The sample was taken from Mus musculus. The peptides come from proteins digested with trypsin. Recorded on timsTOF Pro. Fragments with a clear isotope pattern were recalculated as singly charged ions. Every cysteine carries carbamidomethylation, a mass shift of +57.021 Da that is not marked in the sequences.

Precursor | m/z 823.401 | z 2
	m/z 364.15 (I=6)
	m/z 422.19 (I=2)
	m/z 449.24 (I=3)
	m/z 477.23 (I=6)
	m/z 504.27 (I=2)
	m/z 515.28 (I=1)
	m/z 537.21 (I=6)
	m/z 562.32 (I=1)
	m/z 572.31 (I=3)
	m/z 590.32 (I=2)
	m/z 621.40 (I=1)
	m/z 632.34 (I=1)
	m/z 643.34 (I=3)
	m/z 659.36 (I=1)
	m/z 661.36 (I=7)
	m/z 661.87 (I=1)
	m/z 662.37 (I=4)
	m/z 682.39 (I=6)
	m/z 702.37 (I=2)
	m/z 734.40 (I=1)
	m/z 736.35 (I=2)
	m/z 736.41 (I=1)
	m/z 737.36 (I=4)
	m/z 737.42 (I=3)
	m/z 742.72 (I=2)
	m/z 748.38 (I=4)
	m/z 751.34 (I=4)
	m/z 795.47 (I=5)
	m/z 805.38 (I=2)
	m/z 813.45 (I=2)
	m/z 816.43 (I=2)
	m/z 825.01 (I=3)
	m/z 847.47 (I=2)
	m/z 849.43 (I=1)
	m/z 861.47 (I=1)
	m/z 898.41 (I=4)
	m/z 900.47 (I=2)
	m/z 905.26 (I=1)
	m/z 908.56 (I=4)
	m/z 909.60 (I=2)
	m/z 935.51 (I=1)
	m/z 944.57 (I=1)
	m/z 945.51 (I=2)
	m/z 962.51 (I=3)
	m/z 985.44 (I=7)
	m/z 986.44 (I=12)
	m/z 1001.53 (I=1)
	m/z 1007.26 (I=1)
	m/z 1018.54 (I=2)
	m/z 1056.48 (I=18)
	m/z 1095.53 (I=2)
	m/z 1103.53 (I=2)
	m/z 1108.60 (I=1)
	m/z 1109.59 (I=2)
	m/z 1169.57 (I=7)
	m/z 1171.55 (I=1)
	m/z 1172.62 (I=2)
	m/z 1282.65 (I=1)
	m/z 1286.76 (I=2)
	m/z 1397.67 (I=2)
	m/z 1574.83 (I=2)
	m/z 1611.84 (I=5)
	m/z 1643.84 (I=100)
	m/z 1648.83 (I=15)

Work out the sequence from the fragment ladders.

The precursor at m/z 823.401 with charge 2+ has a neutral mass of 1644.787 Da.

Start at 19.018 (water plus a proton) and follow the y series from the C-terminus:
y(n) 422.19: +403.17 = residues left unassigned
y(n) 537.21: +115.02 = D
y(n) 751.34: +214.13 = a gap that fits L/I + T (order open)
y(n) 898.41: +147.07 = F
y(n) 985.44: +87.03 = S
y(n) 1056.48: +71.04 = A
y(n) 1169.57: +113.09 = L/I
y(n) 1282.65: +113.08 = L/I
y(n) 1397.67: +115.02 = D
Delta mass, final y ion to intact peptide (MH+): 248.12 = a gap that fits F + T (order open)

b ladder, read from the N-terminal end, beginning with a proton (1.007):
b(n) 364.15: +363.14 = residues left unassigned
b(n) 477.23: +113.08 = L/I
b(n) 590.32: +113.09 = L/I
b(n) 661.36: +71.04 = A
b(n) 748.38: +87.02 = S
b(n) 1109.59: +361.21 = residues left unassigned

Combined: [248.12 Da]DLLASF[214.13 Da]D[403.17 Da]. These steps give only the mass of each gap. Any L could be I.

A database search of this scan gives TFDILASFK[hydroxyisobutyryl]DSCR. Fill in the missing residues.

TF weighs 248.116, for the gap of 248.12.
K[hydroxyisobutyryl] weighs 214.132, for the gap of 214.13.
SC[Carbamidomethyl]R weighs 403.164, for the gap of 403.17.
Calculated mass 1644.782 Da; observed 1644.787 Da.

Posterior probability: 0.90
Annotation: 364.15 -> b3; 422.19 -> y3; 449.24 -> a4; 477.23 -> b4; 537.21 -> y4; 562.32 -> a5; 572.31 -> b5-H2O; 590.32 -> b5; 643.34 -> b6-H2O; 661.36 -> b6; 736.35 -> b12^2; 748.38 -> b7; 751.34 -> y5; 898.41 -> y6; 985.44 -> y7; 1056.48 -> y8; 1109.59 -> b9; 1169.57 -> y9; 1282.65 -> y10; 1397.67 -> y11